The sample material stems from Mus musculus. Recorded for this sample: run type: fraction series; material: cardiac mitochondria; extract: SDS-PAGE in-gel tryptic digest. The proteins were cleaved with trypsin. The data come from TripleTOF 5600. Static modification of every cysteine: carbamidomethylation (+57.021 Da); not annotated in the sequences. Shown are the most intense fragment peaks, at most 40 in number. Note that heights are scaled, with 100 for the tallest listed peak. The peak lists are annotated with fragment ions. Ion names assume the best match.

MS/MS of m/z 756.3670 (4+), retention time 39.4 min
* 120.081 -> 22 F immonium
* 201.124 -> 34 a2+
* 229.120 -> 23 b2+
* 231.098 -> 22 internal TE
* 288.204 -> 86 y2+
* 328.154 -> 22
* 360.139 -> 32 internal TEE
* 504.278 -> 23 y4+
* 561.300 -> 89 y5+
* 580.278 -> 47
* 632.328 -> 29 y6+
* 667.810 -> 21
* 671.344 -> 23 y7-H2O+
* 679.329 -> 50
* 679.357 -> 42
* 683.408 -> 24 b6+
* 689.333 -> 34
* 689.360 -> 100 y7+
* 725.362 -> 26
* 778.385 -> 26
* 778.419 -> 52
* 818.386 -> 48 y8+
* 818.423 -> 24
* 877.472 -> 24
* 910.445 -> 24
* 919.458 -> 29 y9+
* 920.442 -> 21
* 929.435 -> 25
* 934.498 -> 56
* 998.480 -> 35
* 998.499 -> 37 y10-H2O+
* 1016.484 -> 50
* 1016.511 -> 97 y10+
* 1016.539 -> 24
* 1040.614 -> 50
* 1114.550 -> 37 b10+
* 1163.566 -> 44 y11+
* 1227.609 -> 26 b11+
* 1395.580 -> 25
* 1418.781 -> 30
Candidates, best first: {"DLLNKVDSDNLCTEEIFPTEGAGTDLR": "very strong"}
Modifications: only the fixed ones
Molecular formula: C127H204N34O49S
Calculated mass: 3021.4237 Da
Cleavages seen: 13 of 26
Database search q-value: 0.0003
From protein: NADH-ubiquinone oxidoreductase 75 kDa subunit, mitochondrial (Ndufs1, Q91VD9)
Residues: 356-382
Measured neutral mass: 3021.439 Da
Residues whose order the peaks leave open: D1-L2, L3-V6, D7-N10, C12-I16, T24-D25, L26-R27